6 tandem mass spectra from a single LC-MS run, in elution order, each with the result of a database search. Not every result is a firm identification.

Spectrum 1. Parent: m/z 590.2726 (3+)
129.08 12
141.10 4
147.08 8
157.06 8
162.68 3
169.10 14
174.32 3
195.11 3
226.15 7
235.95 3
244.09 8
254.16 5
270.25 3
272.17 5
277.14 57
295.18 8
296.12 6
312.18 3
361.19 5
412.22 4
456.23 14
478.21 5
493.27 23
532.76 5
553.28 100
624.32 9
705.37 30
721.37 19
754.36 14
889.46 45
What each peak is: 312.18 y2, 456.23 y4, 553.28 y5, 277.14 y5 2+, 624.32 y6, 721.37 y7, 361.19 y7 2+, 889.46 y9, 754.36 y14 2+, 705.37 y14-H3PO4 2+, 157.06 b2-H2O, 244.09 b3-H2O, 147.08 a2, 141.10 int(PA-CO), 169.10 int(PA), 226.15 int(PK)
Sequence: SSSPES(ph)PKPAPAPGSHR
Estimated probability: 0.90

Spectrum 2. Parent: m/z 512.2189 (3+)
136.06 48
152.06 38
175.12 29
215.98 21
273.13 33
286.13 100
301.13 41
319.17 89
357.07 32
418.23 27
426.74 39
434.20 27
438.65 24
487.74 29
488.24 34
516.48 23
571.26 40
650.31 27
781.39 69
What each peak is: 175.12 y1, 319.17 y3, 434.20 y4, 571.26 y5, 286.13 y5 2+, 781.39 y7, 301.13 b2, 650.31 y12-H3PO4 2+, 273.13 a2
Sequence: HYGSQT(ph)PLHDGSR
Estimated probability: 0.80
Alternatives: HYGS(ph)QTPLHDGSR (prob. 0.20)
Too few site-determining ions to place the modification firmly.

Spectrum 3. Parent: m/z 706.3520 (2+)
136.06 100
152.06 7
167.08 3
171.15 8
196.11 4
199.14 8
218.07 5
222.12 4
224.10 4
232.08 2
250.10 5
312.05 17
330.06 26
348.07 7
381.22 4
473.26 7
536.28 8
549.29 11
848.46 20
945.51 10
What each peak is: 381.22 y3, 848.46 y8, 945.51 y9, 473.26 y9 2+, 199.14 b2, 536.28 y5-NH3, 171.15 a2
Sequence: VVTS(ph)PPPTTAPHK
Estimated probability: 0.65
Alternatives: VVT(ph)SPPPTTAPHK (prob. 0.20)
Too few site-determining ions to place the modification firmly.

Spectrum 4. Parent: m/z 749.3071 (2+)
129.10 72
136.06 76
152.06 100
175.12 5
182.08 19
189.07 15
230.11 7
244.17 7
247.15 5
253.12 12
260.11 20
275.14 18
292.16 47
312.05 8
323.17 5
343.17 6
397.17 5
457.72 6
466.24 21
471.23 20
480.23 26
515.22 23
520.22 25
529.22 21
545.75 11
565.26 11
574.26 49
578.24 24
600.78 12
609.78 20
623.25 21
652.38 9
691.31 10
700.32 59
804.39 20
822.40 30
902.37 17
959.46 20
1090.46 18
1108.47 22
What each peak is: 182.08 y1, 253.12 y2, 578.24 y5, 292.16 b2, 466.24 b4, 529.22 b9 2+, 623.25 b11 2+, 1108.47 y11-H3PO4, 275.14 b2-NH3, 822.40 b8-H3PO4, 902.37 b8-H2O, 959.46 b9-H3PO4, 480.23 b9-H3PO4 2+, 520.22 b9-H2O 2+, 545.75 b10-H3PO4 2+, 574.26 b11-H3PO4 2+, 609.78 b12-H3PO4 2+, 700.32 precursor-H3PO4 2+, 189.07 int(MG), 260.11 int(MGA), 397.17 int(HMGA)
Sequence: KYSSS(ph)SLSHMGAY
Estimated probability: 0.35
Alternatives: KYSSSS(ph)LSHMGAY (prob. 0.30); KYS(ph)SSSLSHMGAY (prob. 0.10); KYSS(ph)SSLSHMGAY (prob. 0.10)
Too few site-determining ions to place the modification firmly.

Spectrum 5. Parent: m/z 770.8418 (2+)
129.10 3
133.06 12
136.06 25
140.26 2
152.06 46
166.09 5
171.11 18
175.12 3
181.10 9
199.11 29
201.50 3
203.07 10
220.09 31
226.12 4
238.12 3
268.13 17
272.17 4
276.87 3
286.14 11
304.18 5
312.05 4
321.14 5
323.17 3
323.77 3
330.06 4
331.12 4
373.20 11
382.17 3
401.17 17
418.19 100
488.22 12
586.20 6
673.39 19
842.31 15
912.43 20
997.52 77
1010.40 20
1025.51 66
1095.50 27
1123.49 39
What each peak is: 133.06 y1, 220.09 y2, 321.14 y3, 418.19 y4, 304.18 b2, 586.20 b4, 842.31 b7, 1010.40 b9, 1123.49 b10, 203.07 y2-NH3, 401.17 y4-NH3, 373.20 b3-H3PO4, 488.22 b4-H3PO4, 912.43 b9-H3PO4, 1025.51 b10-H3PO4, 1095.50 a10, 171.11 int(PT-CO), 181.10 int(PT-H2O), 199.11 int(PT), 226.12 int(AGP), 268.13 int(PTS-H2O), 286.14 int(PTS)
Sequence: RFS(ph)DQAGPAIPTSN
Estimated probability: 0.99

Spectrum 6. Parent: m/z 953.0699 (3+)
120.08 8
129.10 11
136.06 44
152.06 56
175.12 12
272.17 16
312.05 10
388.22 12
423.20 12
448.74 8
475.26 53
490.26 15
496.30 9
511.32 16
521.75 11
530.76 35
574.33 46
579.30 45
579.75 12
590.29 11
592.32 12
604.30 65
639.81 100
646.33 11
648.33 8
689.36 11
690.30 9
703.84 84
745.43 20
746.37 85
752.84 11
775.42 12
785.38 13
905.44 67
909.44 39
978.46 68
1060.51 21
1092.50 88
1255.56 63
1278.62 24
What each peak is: 175.12 y1, 388.22 y4, 475.26 y5, 574.33 y6, 689.36 y7, 746.37 y8, 909.44 y9, 423.20 b4, 579.30 b5, 775.42 b7, 579.75 b10 2+, 752.84 b13 2+, 978.46 y10-H2O, 1092.50 y11-H2O, 1060.51 b10-H3PO4, 530.76 b10-H3PO4 2+, 604.30 b11-H3PO4 2+, 1278.62 b12-H3PO4, 639.81 b12-H3PO4 2+, 703.84 b13-H3PO4 2+, 120.08 imm F
Sequence: N(deam)GLHRPVS(ph)TDFAQY(ph)NSYGDVSGGVR
Estimated probability: 0.90

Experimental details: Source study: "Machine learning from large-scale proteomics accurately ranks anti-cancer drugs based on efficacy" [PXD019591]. The sample analysed here came from Homo sapiens. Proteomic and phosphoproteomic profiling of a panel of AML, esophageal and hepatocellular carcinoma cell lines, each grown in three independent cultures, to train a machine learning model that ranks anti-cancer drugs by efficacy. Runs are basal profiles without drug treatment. Sample details: material: cancer cell line. The digestion used trypsin. Mass spectrometer: Q Exactive Plus.